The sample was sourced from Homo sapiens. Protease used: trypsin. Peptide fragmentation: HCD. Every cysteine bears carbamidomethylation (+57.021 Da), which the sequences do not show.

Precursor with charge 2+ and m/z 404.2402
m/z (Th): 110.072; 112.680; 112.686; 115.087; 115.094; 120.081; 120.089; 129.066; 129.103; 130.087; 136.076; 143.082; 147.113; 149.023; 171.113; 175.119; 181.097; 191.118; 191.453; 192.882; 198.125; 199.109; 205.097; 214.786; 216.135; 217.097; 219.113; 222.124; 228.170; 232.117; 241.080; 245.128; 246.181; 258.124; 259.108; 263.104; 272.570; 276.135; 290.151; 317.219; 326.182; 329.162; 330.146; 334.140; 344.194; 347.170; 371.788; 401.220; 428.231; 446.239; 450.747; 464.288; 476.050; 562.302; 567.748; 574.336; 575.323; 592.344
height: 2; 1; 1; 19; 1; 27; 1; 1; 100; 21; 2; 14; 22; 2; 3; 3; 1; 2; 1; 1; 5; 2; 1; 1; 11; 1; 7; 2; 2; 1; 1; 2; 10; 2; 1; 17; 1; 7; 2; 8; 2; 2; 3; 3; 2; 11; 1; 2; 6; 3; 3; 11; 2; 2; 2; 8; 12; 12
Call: SKQFAVK, very high
Calculated mass: 806.4650 Da | Share of listed intensity explained: 66% | Bonds covered: 5 of 6 | Taxon: Homo sapiens | Neutral mass: 806.466 Da | Residues whose order the peaks leave open: S1-K2
Annotation:
* 120.081 = imm. F
* 129.103 = y1-H2O
* 130.087 = y1-NH3
* 147.113 = y1
* 198.125 = b2-H2O
* 199.109 = b2-NH3
* 216.135 = b2
* 228.170 = y2-H2O
* 246.181 = y2
* 317.219 = y3
* 326.182 = b3-H2O
* 344.194 = b3
* 347.170 = int. QFA
* 446.239 = int. QFAV
* 464.288 = y4
* 562.302 = b5
* 575.323 = y5-NH3
* 592.344 = y5